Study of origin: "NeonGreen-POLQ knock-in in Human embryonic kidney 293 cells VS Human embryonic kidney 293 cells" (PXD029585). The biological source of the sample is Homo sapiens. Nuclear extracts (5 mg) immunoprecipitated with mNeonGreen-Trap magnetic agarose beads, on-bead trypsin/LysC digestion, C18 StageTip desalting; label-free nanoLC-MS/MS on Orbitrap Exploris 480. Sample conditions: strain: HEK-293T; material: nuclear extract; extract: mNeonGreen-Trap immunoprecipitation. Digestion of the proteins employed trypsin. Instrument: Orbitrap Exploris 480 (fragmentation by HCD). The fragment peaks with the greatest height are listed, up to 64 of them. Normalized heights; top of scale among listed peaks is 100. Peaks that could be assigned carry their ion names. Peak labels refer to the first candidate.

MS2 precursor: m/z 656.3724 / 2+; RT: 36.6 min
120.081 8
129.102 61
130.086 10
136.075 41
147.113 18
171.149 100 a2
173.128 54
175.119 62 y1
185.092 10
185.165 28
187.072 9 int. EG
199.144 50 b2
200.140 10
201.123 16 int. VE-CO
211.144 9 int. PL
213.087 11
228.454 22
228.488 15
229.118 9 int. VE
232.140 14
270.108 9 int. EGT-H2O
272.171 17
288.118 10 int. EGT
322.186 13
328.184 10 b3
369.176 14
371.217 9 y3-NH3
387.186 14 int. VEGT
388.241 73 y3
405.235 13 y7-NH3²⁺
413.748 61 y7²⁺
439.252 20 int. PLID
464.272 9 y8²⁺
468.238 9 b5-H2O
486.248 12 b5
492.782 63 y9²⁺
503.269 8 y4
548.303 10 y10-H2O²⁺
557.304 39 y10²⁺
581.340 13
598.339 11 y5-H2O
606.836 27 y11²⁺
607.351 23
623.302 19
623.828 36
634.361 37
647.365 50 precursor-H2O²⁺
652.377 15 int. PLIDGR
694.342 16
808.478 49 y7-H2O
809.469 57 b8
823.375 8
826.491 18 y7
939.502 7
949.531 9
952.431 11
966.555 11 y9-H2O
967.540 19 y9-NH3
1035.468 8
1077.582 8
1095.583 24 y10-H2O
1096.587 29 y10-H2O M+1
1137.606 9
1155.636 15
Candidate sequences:
#1 VVEGTPLIDGRR	confident
Precursor mass error: -0.3 ppm
Matched intensity: 62%
Backbone bonds with an ion: 8 of 11
Source protein: Delta(14)-sterol reductase LBR (LBR, Q14739)
Taxon: Homo sapiens
Neutral mass: 1310.730 Da
Stretches of unproven order: P6-I8, G10-R11